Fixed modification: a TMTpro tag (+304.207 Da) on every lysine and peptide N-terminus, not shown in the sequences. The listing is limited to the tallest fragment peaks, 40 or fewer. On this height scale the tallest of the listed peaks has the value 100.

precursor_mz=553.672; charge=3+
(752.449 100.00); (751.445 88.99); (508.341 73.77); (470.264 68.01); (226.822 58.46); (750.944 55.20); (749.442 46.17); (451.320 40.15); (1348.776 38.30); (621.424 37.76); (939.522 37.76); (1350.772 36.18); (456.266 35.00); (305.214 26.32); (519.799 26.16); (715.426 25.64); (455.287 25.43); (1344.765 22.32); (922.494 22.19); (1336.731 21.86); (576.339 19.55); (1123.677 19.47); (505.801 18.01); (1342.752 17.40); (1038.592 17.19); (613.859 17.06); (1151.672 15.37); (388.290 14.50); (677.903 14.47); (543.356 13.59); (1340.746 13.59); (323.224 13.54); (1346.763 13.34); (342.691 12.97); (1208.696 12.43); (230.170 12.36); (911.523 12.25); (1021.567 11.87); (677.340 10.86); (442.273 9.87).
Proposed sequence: RVYSEVLGK, 0.98
Modifications: only the fixed ones; Elemental formula: C63[13C]14H129N15[15N]4O20; Theoretical neutral mass: 1658.0012 Da; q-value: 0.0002; From protein: N-acetyltransferase domain-containing protein (Bd2465, Q6MKD4); Species: Bdellovibrio bacteriovorus
Fragment ions: 451.320 is y1 | 508.341 is y2 | 621.424 is y3 | 939.522 is b5 | 470.264 is b5++ | 1038.592 is b6 | 519.799 is b6++ | 1151.672 is b7 | 576.339 is b7++ | 1208.696 is b8 | 543.356 is b2-NH3 | 922.494 is b5-NH3 | 1021.567 is b6-NH3 | 911.523 is a5 | 1123.677 is a7 | 305.214 is cleaved tag

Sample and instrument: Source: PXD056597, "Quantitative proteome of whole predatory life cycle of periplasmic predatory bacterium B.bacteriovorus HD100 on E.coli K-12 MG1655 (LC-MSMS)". The sample under study is from Bdellovibrio bacteriovorus HD100. Sample details: strain: HD100 and K-12 MG1655; material: cell pellet; genotype: wild type; medium: Ca/HEPES buffer. Proteolysis was carried out with trypsin. Measurements were performed with Orbitrap Fusion Lumos as the instrument.